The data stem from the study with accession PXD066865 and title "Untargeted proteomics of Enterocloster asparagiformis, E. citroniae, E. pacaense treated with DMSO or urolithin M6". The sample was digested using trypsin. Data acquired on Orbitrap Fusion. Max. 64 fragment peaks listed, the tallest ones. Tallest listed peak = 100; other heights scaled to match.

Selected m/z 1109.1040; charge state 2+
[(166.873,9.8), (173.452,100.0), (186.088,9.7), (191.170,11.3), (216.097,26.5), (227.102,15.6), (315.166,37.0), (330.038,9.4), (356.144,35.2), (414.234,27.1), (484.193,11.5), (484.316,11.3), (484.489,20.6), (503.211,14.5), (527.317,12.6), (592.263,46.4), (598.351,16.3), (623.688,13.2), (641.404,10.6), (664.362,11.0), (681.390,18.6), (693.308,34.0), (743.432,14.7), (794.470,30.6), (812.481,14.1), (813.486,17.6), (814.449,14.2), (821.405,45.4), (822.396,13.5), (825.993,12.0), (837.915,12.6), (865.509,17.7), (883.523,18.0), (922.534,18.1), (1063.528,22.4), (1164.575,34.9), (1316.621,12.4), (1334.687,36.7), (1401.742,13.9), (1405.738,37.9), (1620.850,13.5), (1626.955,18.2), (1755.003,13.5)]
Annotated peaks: y5 at 592.263 | y6 at 693.308 | y7 at 821.405 | y9 at 1063.528 | y10 at 1164.575 | y12 at 1334.687 | y13 at 1405.738 | b2 at 216.097 | b3 at 315.166 | b4 at 414.234 | b5 at 527.317 | b6 at 598.351 | b8 at 812.481 | b9 at 883.523 | b16^2 at 813.486 | b7-H2O at 681.390 | b8-H2O at 794.470 | b9-H2O at 865.509 | b10-H2O at 922.534 | int. PE at 227.102 | int. PEE at 356.144 | int. PEEF at 503.211
Assignment: TNVVLATLAGLTELKTPEEFA [99%]
Modified residues: none; Calculated mass: 2216.1940 Da; Cleavages seen: 12 of 20; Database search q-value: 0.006; Protein match: Small ribosomal subunit protein uS5 (rpsE, C0CVH0); Position in protein: 137-157; Protein's organism: [Clostridium] asparagiforme; Order not shown by the fragments: T1-N2, T7-L8, G10-L11, E13-L14, P17-A21